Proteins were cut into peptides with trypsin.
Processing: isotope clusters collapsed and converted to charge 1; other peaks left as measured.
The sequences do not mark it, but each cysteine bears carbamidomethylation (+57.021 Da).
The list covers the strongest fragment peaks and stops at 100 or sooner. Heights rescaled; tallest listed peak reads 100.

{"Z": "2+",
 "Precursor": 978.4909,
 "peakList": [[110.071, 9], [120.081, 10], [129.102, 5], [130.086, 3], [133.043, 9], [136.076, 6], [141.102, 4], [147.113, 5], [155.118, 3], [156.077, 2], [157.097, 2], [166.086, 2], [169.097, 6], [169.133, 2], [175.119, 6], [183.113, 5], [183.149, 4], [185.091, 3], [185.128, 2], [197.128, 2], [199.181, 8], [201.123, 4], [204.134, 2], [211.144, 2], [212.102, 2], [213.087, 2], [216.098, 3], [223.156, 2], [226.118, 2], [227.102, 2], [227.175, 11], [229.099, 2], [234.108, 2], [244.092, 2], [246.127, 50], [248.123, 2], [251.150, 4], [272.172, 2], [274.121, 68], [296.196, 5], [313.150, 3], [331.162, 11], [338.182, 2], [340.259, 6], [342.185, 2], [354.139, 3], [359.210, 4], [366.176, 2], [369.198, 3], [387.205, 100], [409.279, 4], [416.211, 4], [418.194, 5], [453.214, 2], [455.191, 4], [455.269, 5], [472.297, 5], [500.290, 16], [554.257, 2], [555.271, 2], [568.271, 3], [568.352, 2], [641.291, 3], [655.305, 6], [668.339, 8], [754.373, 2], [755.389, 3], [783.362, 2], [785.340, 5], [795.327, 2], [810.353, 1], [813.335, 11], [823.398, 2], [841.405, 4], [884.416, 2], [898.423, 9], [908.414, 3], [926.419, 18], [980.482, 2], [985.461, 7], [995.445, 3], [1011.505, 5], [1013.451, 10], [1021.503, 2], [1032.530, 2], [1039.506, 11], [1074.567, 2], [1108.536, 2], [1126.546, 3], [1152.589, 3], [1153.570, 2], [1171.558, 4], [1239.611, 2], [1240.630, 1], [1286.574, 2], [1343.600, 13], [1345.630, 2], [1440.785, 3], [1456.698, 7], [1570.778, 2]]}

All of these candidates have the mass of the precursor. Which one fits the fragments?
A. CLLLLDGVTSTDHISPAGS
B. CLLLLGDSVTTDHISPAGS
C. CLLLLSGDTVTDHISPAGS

The answer is CLLLLGDSVTTDHISPAGS, option B. Matched b and y ions stand at 12 for A, 14 for B and 11 for C.

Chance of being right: 99%
Peak assignments:
110.07	immonium H
133.04	a1
141.10	int PA-28
157.10	int SP-28
169.10	int PA
183.11	int VT-18
185.09	int SP
199.18	int LL-28
201.12	int VT
216.10	y3-18
223.16	int HI-28
226.12	int PAG
227.18	int LL
234.11	y3
246.13	a2
251.15	int HI
274.12	b2
313.15	y4-18
331.16	y4
338.18	int HIS
340.26	int LLL
354.14	int TDH
359.21	a3
366.18	int DHI
369.20	b3-18
387.21	b3
418.19	y5
455.19	int TTDH
472.30	a4
500.29	b4
668.34	y7
783.36	y8
884.42	y9
985.46	y10
1153.57	y12-18
1171.56	y12
1286.57	y13
1343.60	y14
1456.70	y15